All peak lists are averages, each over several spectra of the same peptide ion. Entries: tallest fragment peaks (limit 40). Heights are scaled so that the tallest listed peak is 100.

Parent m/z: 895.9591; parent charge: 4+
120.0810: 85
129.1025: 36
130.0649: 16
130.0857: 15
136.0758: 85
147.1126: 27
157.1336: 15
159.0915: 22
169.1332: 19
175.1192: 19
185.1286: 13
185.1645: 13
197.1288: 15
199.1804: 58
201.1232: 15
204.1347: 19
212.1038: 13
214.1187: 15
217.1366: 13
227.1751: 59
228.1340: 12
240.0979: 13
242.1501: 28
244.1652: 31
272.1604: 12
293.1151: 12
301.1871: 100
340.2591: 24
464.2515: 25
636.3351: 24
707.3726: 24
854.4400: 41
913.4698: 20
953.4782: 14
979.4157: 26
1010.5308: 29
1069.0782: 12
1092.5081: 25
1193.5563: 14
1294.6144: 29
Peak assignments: 147.1126 (y1+ +K), 204.1347 (y2+ +G), 301.1871 (y3+ +P), 464.2515 (y4+ +Y), 636.3351 (y6+ +AT), 707.3726 (y7+ +A), 854.4400 (y8+ +F), 1010.5308 (y10+ +GV), 227.1751 (b2+ +II), 340.2591 (b3+ +L), 129.1025 (y1-H2O+), 130.0857 (y1-NH3+), 199.1804 (a2+), 157.1336 (int(AL-CO)), 185.1286 (int(AL)), 201.1232 (int(SL)), 242.1501 (int(ALG)), 293.1151 (int(YE)), 120.0810 (immonium F), 136.0758 (immonium Y)
First choice: IILMNN(deam)EALGLVHQQQSLFYEQGVFAATYPGK (toss-up) / IILMN(deam)NEALGLVHQQQSLFYEQGVFAATYPGK (toss-up)
The peaks do not settle the modification site.
Protein's organism: Escherichia coli

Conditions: Taxon: Escherichia coli. Fragment ions were generated by HCD.